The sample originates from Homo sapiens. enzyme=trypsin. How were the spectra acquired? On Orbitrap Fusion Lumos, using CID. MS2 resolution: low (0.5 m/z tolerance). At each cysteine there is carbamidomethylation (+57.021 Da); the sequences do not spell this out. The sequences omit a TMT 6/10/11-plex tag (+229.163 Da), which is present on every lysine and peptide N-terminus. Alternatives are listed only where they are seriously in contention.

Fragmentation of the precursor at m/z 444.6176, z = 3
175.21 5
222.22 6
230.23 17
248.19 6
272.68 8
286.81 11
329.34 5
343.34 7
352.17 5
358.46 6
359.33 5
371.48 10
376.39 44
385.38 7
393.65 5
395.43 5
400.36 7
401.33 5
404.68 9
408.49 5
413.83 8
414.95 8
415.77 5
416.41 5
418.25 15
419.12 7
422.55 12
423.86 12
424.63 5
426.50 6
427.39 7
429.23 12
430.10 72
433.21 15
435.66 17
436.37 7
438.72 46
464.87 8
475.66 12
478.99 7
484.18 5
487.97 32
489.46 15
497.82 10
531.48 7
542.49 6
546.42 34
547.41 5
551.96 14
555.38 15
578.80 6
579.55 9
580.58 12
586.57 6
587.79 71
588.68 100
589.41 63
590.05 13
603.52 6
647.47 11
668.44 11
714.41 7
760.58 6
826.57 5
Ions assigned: 376.39 y1 +K | 489.46 y2 +L | 546.42 y3 +G | 647.47 y4 +T | 760.58 y5 +L | 286.81 b3²⁺ +GRE | 422.55 b6²⁺ +LTG | 478.99 b7²⁺ +L | 555.38 b3-NH3 | 438.72 p-H2O³⁺ | 547.41 y3 13C
ID: GRELTGLK - 0.99
Formula: C53[13C]8H108N14[15N]2O16; Monoisotopic mass: 1330.8338 Da; Taxon: Homo sapiens; Precursor neutral mass: 1330.831 Da